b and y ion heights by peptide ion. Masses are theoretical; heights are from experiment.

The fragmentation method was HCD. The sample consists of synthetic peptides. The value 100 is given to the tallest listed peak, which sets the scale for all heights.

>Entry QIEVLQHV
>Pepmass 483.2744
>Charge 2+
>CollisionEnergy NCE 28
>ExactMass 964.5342
118.0863   25 y1, 242.1499   21 b2, 248.6475   11 y4²⁺, 255.1452   100 y2, 298.1818   4 y5²⁺,
371.1925   6 b3, 383.2037   29 y3, 424.7349   18 b7²⁺, 496.2878   90 y4, 595.3562   55 y5,
724.3988   87 y6, 837.4828   12 y7

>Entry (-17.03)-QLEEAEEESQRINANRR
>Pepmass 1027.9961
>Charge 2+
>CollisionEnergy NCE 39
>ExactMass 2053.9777
175.1190   100 y1, 225.1234   12 b2, 331.2201   4 y2, 354.1660   24 b3, 483.2086   21 b4,
514.2971   2 y8²⁺, 554.2457   15 b5, 557.8130   5 y9²⁺, 622.3344   4 y10²⁺, 630.3430   2 y5,
683.2883   5 b6, 686.8557   2 y11²⁺, 786.8955   5 y13²⁺, 812.3309   5 b7, 940.9403   10 b16²⁺,
1312.5652   7 b11, 1539.6921   2 b13, 1724.7722   4 b15

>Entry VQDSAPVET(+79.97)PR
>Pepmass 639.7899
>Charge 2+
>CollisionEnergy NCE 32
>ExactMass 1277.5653
175.1190   6 y1, 228.1343   52 b2, 272.1717   91 y2, 343.1612   22 b3, 389.6784   9 y6²⁺,
430.1932   6 b4, 453.1857   3 y3, 501.2303   5 b5, 582.2283   5 y4, 778.3495   100 y6,
849.3866   13 y7, 936.4186   23 y8, 1051.4456   49 y9

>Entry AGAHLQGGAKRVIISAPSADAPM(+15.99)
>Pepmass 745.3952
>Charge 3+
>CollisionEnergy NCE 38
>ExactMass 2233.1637
166.0532   26 y1, 263.1060   100 y2, 334.1431   4 y3, 337.1619   19 b4, 450.2459   12 b5,
524.2939   2 b11²⁺, 573.8282   2 b12²⁺, 578.3045   5 b6, 630.3702   5 b13²⁺, 686.9122   3 b14²⁺,
730.4282   3 b15²⁺, 736.4005   1 y14²⁺, 765.9468   8 b16²⁺, 857.9892   1 b18²⁺, 951.0212   6 b20²⁺,
986.5398   2 b21²⁺, 1530.8864   1 b16

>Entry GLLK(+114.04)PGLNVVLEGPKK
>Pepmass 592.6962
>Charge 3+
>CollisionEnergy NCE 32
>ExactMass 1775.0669
147.1128   9 y1, 171.1128   18 b2, 275.2078   2 y2, 284.1969   11 b3, 336.2080   4 y6²⁺,
372.2605   8 y3, 385.7422   7 y7²⁺, 429.2820   36 y4, 435.2764   2 y8²⁺, 454.2716   4 b8²⁺,
492.2979   4 y9²⁺, 503.8058   3 b9²⁺, 526.3348   22 b4, 548.8398   1 y10²⁺, 558.3246   29 y5,
577.3506   4 y11²⁺, 623.3875   4 b5, 625.8770   100 y12²⁺, 671.4086   70 y6, 680.4090   2 b6,
746.9459   38 y13²⁺, 770.4771   66 y7, 793.4930   9 b7, 803.4880   4 y14²⁺, 869.5455   15 y8,
907.5359   16 b8, 983.5884   15 y9, 1006.6044   8 b9, 1096.6725   3 y10, 1105.6729   2 b10,
1153.6940   9 y11, 1250.7467   29 y12

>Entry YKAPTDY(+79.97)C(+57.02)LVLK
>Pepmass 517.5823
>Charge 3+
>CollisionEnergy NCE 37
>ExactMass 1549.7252
147.1128   90 y1, 260.1969   100 y2, 292.1656   26 b2, 359.2653   43 y3, 363.2027   28 b3,
460.1835   4 b7²⁺, 472.3493   31 y4, 561.3031   5 b5, 594.7722   23 y9²⁺, 632.3800   28 y5,
676.3301   10 b6, 875.4097   19 y6, 919.3597   12 b7, 990.4366   18 y7, 1079.3904   8 b8,
1091.4843   12 y8, 1188.5370   5 y9, 1192.4745   5 b9

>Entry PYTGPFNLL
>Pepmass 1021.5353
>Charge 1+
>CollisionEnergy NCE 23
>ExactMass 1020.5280
362.1711   3 b3, 419.1925   2 b4, 516.2453   2 b5, 603.3501   30 y5, 660.3715   38 y6,
663.3137   21 b6, 761.4192   46 y7, 777.3566   32 b7, 890.4407   100 b8, 924.4825   6 y8

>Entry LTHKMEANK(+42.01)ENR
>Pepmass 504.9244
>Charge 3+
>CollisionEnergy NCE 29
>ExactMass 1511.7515
175.1190   11 y1, 215.1390   24 b2, 289.1619   48 y2, 294.6586   17 y4²⁺, 351.6801   9 y5²⁺,
352.1979   10 b3, 370.6916   4 b6²⁺, 387.1987   3 y6²⁺, 406.2102   14 b7²⁺, 418.2045   82 y3,
463.2317   3 b8²⁺, 480.2929   5 b4, 548.2844   7 b9²⁺, 581.2877   46 y9²⁺, 588.3100   63 y4,
611.3334   5 b5, 612.8057   2 b10²⁺, 649.8171   100 y10²⁺, 669.8271   1 b11²⁺, 700.3410   40 y11²⁺,
702.3529   29 y5, 740.3760   6 b6, 773.3900   15 y6, 811.4131   8 b7, 902.4326   12 y7,
925.4560   6 b8, 1033.4731   27 y8, 1161.5681   9 y9